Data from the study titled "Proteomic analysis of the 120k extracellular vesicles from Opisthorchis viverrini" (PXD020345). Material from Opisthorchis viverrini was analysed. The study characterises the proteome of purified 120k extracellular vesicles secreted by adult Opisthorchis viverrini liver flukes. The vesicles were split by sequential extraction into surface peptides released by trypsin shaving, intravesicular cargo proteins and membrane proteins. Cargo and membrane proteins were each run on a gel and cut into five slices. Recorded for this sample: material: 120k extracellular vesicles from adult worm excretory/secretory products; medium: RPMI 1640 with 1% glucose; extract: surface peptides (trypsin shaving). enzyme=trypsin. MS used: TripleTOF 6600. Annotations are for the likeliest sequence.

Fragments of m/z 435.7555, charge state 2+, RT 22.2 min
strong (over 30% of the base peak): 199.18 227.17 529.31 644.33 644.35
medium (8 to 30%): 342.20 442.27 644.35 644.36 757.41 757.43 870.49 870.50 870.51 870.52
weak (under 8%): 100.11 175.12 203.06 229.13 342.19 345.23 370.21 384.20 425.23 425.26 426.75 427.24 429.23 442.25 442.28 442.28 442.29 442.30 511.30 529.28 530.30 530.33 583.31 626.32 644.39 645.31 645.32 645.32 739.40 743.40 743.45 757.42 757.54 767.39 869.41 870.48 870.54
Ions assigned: 175.12 is y1 | 345.23 is y3 | 442.28 is y4 | 529.31 is y5 | 644.33 is y6 | 757.42 is y7 | 227.17 is b2 | 342.20 is b3 | 429.23 is b4 | 583.31 is b6 | 511.30 is y5-H2O | 626.32 is y6-H2O | 739.40 is y7-H2O | 370.21 is y7-H2O++ | 199.18 is a2 | 426.75 is precursor-H2O++ | 427.24 is precursor-NH3++ | 870.50 is precursor | 203.06 is internal-DS
Suggested sequence: LLDSPGLR
Posterior probability: 0.99
Monoisotopic mass: 869.4971 Da; Mass error: -0.7 ppm; Explained intensity: 55%; Bond coverage: 7 of 7; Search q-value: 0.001; Taxon: Opisthorchis viverrini; Neutral mass: 869.496 Da